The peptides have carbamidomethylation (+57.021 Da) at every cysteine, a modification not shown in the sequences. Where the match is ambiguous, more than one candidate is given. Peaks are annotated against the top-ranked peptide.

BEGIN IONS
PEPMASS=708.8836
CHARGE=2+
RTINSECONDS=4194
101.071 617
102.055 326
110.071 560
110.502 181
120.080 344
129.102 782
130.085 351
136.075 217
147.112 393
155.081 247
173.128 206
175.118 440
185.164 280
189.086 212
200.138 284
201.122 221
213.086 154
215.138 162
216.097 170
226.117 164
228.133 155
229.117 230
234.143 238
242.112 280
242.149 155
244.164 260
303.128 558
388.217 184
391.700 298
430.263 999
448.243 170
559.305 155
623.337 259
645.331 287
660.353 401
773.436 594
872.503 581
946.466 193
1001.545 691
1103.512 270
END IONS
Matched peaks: 147.112 y1, 234.143 y2, 430.263 y4, 559.305 y5, 660.353 y6, 773.436 y7, 872.503 y8, 1001.545 y9, 189.086 b2, 303.128 b3, 129.102 y1-H2O, 130.085 y1-NH3, 102.055 immonium E
Call: TSNIEVLTEPVSK (99%)
Mods: none | Formula: C61H105N15O23 | Calculated monoisotopic mass: 1415.7508 Da | Error: +1.3 ppm | Share of listed intensity explained: 47% | Cleavages seen: 10 of 12 | Protein: Thymidine kinase 2, mitochondrial (TK2, A0A671VEP0) | Protein's organism: Sparus aurata | Order taken from the database: T1-S2, P10-V11

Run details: In terms of species, the sample is from Sparus aurata. The digest was prepared with trypsin. Instrument used: Q Exactive.